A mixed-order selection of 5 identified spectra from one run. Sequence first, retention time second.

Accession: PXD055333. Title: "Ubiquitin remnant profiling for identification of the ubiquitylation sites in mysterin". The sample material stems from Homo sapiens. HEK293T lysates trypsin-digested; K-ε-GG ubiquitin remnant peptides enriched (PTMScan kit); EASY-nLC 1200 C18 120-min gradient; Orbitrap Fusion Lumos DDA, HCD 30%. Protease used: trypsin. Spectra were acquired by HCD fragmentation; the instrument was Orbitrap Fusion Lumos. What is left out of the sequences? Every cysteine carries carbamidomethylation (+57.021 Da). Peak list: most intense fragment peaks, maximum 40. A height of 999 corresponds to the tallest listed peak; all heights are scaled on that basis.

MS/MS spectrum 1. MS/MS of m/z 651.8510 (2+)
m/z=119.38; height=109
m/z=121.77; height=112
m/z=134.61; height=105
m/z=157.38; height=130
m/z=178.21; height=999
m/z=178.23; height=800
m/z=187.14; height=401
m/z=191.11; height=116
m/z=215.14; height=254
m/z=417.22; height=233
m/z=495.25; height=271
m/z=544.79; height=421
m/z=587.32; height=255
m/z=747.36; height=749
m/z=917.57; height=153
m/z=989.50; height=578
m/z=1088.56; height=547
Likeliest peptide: TIVK[GG]CAVNQR 0.99
Marked peaks:
m/z=119.38; height=109; assignment=n/a
m/z=121.77; height=112; assignment=n/a
m/z=134.61; height=105; assignment=n/a
m/z=157.38; height=130; assignment=n/a
m/z=178.21; height=999; assignment=n/a
m/z=178.23; height=800; assignment=n/a
m/z=187.14; height=401; assignment=a2
m/z=191.11; height=116; assignment=n/a
m/z=215.14; height=254; assignment=b2
m/z=417.22; height=233; assignment=y3
m/z=495.25; height=271; assignment=y7 2+
m/z=544.79; height=421; assignment=y8 2+
m/z=587.32; height=255; assignment=y5
m/z=747.36; height=749; assignment=y6
m/z=917.57; height=153; assignment=n/a
m/z=989.50; height=578; assignment=y7
m/z=1088.56; height=547; assignment=y8
tR = 38.0 min

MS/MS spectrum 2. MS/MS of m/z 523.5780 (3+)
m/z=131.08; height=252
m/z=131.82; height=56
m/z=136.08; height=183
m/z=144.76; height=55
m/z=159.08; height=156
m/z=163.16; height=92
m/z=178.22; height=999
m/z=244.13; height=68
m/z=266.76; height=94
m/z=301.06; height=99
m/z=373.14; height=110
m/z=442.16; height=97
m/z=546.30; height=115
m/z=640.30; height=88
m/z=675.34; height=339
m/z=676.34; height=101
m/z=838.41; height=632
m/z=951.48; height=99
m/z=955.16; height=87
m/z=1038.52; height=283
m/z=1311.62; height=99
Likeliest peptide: SADEQSIYEK[GG]ER 0.99
Marked peaks:
m/z=131.08; height=252; assignment=a2
m/z=131.82; height=56; assignment=n/a
m/z=136.08; height=183; assignment=imm(Y)
m/z=144.76; height=55; assignment=n/a
m/z=159.08; height=156; assignment=b2
m/z=163.16; height=92; assignment=n/a
m/z=178.22; height=999; assignment=n/a
m/z=244.13; height=68; assignment=n/a
m/z=266.76; height=94; assignment=n/a
m/z=301.06; height=99; assignment=n/a
m/z=373.14; height=110; assignment=internal-DEQ
m/z=442.16; height=97; assignment=n/a
m/z=546.30; height=115; assignment=y3
m/z=640.30; height=88; assignment=n/a
m/z=675.34; height=339; assignment=y4
m/z=676.34; height=101; assignment=n/a
m/z=838.41; height=632; assignment=y5
m/z=951.48; height=99; assignment=n/a
m/z=955.16; height=87; assignment=n/a
m/z=1038.52; height=283; assignment=y7
m/z=1311.62; height=99; assignment=n/a
tR = 41.5 min

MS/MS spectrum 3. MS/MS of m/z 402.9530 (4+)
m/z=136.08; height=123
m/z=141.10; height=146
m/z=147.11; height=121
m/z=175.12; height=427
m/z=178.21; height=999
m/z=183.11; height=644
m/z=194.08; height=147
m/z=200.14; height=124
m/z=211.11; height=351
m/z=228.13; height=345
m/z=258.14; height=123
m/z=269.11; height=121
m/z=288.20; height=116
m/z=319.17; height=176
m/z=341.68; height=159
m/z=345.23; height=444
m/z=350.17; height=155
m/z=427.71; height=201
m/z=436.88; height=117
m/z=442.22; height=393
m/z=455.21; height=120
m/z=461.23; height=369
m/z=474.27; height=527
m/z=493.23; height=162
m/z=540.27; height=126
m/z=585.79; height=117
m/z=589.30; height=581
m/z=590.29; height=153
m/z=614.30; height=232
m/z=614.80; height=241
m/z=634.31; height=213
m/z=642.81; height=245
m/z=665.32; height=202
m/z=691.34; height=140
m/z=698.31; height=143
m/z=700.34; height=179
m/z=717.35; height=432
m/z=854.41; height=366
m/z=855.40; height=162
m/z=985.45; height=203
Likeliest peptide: LNPGK[GG]MHQDEGLR 0.99
Marked peaks:
m/z=136.08; height=123; assignment=n/a
m/z=141.10; height=146; assignment=n/a
m/z=147.11; height=121; assignment=n/a
m/z=175.12; height=427; assignment=y1
m/z=178.21; height=999; assignment=n/a
m/z=183.11; height=644; assignment=n/a
m/z=194.08; height=147; assignment=n/a
m/z=200.14; height=124; assignment=a2
m/z=211.11; height=351; assignment=b2-NH3
m/z=228.13; height=345; assignment=b2
m/z=258.14; height=123; assignment=n/a
m/z=269.11; height=121; assignment=internal-MH
m/z=288.20; height=116; assignment=y2
m/z=319.17; height=176; assignment=n/a
m/z=341.68; height=159; assignment=n/a
m/z=345.23; height=444; assignment=y3
m/z=350.17; height=155; assignment=y6-H2O 2+
m/z=427.71; height=201; assignment=y7 2+
m/z=436.88; height=117; assignment=n/a
m/z=442.22; height=393; assignment=n/a
m/z=455.21; height=120; assignment=n/a
m/z=461.23; height=369; assignment=y11 3+
m/z=474.27; height=527; assignment=y4
m/z=493.23; height=162; assignment=y8 2+
m/z=540.27; height=126; assignment=n/a
m/z=585.79; height=117; assignment=n/a
m/z=589.30; height=581; assignment=y5
m/z=590.29; height=153; assignment=n/a
m/z=614.30; height=232; assignment=y9 2+
m/z=614.80; height=241; assignment=y9 2+ 13C
m/z=634.31; height=213; assignment=n/a
m/z=642.81; height=245; assignment=y10 2+
m/z=665.32; height=202; assignment=internal-PGK[GG]MH
m/z=691.34; height=140; assignment=y11 2+
m/z=698.31; height=143; assignment=n/a
m/z=700.34; height=179; assignment=n/a
m/z=717.35; height=432; assignment=y6
m/z=854.41; height=366; assignment=y7
m/z=855.40; height=162; assignment=n/a
m/z=985.45; height=203; assignment=y8
tR = 40.2 min

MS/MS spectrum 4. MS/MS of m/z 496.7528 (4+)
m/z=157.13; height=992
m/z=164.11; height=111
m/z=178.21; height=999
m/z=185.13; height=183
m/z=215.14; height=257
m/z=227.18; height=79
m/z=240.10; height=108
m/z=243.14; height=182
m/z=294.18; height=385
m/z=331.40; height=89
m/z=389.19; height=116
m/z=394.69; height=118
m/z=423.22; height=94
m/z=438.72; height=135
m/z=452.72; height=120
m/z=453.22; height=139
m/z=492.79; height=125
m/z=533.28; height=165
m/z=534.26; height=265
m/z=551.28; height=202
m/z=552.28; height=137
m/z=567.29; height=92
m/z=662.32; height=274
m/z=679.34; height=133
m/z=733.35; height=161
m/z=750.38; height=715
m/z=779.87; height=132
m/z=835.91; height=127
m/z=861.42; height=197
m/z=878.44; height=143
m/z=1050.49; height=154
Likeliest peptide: ALELDHK[GG]NAQAQQEFK 0.99
Marked peaks:
m/z=157.13; height=992; assignment=a2
m/z=164.11; height=111; assignment=n/a
m/z=178.21; height=999; assignment=n/a
m/z=185.13; height=183; assignment=b2
m/z=215.14; height=257; assignment=internal-LE-CO
m/z=227.18; height=79; assignment=n/a
m/z=240.10; height=108; assignment=n/a
m/z=243.14; height=182; assignment=internal-LE
m/z=294.18; height=385; assignment=y2
m/z=331.40; height=89; assignment=n/a
m/z=389.19; height=116; assignment=n/a
m/z=394.69; height=118; assignment=n/a
m/z=423.22; height=94; assignment=y3
m/z=438.72; height=135; assignment=n/a
m/z=452.72; height=120; assignment=n/a
m/z=453.22; height=139; assignment=n/a
m/z=492.79; height=125; assignment=n/a
m/z=533.28; height=165; assignment=n/a
m/z=534.26; height=265; assignment=y4-NH3
m/z=551.28; height=202; assignment=y4
m/z=552.28; height=137; assignment=n/a
m/z=567.29; height=92; assignment=n/a
m/z=662.32; height=274; assignment=y5-NH3
m/z=679.34; height=133; assignment=b6
m/z=733.35; height=161; assignment=y6-NH3
m/z=750.38; height=715; assignment=y6
m/z=779.87; height=132; assignment=n/a
m/z=835.91; height=127; assignment=y13 2+
m/z=861.42; height=197; assignment=y7-NH3
m/z=878.44; height=143; assignment=y7
m/z=1050.49; height=154; assignment=n/a
tR = 47.3 min

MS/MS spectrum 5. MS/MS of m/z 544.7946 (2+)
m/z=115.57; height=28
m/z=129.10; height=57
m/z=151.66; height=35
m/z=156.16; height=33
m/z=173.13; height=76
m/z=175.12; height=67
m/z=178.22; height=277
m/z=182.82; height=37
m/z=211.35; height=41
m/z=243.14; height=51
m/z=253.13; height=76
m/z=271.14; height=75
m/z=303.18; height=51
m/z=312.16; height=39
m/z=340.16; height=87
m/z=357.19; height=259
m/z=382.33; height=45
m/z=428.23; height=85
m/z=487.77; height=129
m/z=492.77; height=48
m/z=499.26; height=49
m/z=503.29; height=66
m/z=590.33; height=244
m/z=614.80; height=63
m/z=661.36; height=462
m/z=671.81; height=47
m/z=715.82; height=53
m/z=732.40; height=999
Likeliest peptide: NK[GG]AASSIQR 0.99
Marked peaks:
m/z=115.57; height=28; assignment=n/a
m/z=129.10; height=57; assignment=n/a
m/z=151.66; height=35; assignment=n/a
m/z=156.16; height=33; assignment=n/a
m/z=173.13; height=76; assignment=n/a
m/z=175.12; height=67; assignment=y1
m/z=178.22; height=277; assignment=n/a
m/z=182.82; height=37; assignment=n/a
m/z=211.35; height=41; assignment=n/a
m/z=243.14; height=51; assignment=y4-H2O 2+
m/z=253.13; height=76; assignment=n/a
m/z=271.14; height=75; assignment=n/a
m/z=303.18; height=51; assignment=y2
m/z=312.16; height=39; assignment=n/a
m/z=340.16; height=87; assignment=b2-NH3
m/z=357.19; height=259; assignment=b2
m/z=382.33; height=45; assignment=n/a
m/z=428.23; height=85; assignment=b3
m/z=487.77; height=129; assignment=y8 2+
m/z=492.77; height=48; assignment=n/a
m/z=499.26; height=49; assignment=b4
m/z=503.29; height=66; assignment=y4
m/z=590.33; height=244; assignment=y5
m/z=614.80; height=63; assignment=n/a
m/z=661.36; height=462; assignment=y6
m/z=671.81; height=47; assignment=n/a
m/z=715.82; height=53; assignment=n/a
m/z=732.40; height=999; assignment=y7
tR = 24.8 min